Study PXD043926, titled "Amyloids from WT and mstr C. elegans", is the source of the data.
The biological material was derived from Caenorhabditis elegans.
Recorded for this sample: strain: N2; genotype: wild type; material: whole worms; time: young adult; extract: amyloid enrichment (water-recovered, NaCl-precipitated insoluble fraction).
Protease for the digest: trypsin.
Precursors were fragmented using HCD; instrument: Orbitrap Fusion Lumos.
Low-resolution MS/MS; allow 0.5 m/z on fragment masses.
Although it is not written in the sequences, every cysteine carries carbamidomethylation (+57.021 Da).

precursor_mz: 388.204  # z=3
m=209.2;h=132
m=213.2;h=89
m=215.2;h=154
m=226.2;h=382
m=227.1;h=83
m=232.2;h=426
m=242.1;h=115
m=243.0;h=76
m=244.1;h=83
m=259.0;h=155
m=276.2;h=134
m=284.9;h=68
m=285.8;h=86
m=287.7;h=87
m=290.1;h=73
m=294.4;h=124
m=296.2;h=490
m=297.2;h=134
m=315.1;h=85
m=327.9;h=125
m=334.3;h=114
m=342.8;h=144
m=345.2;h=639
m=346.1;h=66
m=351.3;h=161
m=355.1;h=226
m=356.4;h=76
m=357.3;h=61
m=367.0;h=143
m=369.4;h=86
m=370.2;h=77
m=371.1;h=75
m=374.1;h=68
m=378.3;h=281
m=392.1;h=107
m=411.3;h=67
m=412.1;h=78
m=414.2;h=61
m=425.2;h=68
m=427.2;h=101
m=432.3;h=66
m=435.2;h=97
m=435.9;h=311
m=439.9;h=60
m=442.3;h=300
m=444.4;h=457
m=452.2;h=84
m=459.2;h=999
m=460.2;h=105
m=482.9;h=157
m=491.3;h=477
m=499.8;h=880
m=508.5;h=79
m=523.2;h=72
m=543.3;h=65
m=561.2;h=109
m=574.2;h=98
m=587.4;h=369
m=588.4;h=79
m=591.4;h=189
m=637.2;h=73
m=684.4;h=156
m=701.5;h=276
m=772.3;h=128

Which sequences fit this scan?
FQDANKNLGR, probability 99%

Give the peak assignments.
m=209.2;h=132 [?]
m=213.2;h=89 [?]
m=215.2;h=154 [y2-17]
m=226.2;h=382 [?]
m=227.1;h=83 [?]
m=232.2;h=426 [y2]
m=242.1;h=115 [?]
m=243.0;h=76 [?]
m=244.1;h=83 [?]
m=259.0;h=155 [?]
m=276.2;h=134 [b2]
m=284.9;h=68 [?]
m=285.8;h=86 [?]
m=287.7;h=87 [?]
m=290.1;h=73 [?]
m=294.4;h=124 [y5^2+]
m=296.2;h=490 [?]
m=297.2;h=134 [?]
m=315.1;h=85 [?]
m=327.9;h=125 [?]
m=334.3;h=114 [?]
m=342.8;h=144 [?]
m=345.2;h=639 [y3]
m=346.1;h=66 [?]
m=351.3;h=161 [y6^2+]
m=355.1;h=226 [?]
m=356.4;h=76 [?]
m=357.3;h=61 [?]
m=367.0;h=143 [?]
m=369.4;h=86 [?]
m=370.2;h=77 [?]
m=371.1;h=75 [?]
m=374.1;h=68 [b3-17]
m=378.3;h=281 [?]
m=392.1;h=107 [?]
m=411.3;h=67 [?]
m=412.1;h=78 [?]
m=414.2;h=61 [?]
m=425.2;h=68 [?]
m=427.2;h=101 [?]
m=432.3;h=66 [?]
m=435.2;h=97 [?]
m=435.9;h=311 [?]
m=439.9;h=60 [?]
m=442.3;h=300 [y4-17]
m=444.4;h=457 [y8^2+]
m=452.2;h=84 [?]
m=459.2;h=999 [y4]
m=460.2;h=105 [y4 isotope]
m=482.9;h=157 [?]
m=491.3;h=477 [?]
m=499.8;h=880 [?]
m=508.5;h=79 [y9^2+]
m=523.2;h=72 [?]
m=543.3;h=65 [?]
m=561.2;h=109 [?]
m=574.2;h=98 [?]
m=587.4;h=369 [y5]
m=588.4;h=79 [y5 isotope]
m=591.4;h=189 [?]
m=637.2;h=73 [?]
m=684.4;h=156 [y6-17]
m=701.5;h=276 [y6]
m=772.3;h=128 [?]

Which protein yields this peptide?
Myosin-4 (unc-54, P02566), residues 1842 to 1851.

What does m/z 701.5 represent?
m/z 701.5, ion y6, the last 6 residues (NKNLGR), charge 1+.

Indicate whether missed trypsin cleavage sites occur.
1, after K6.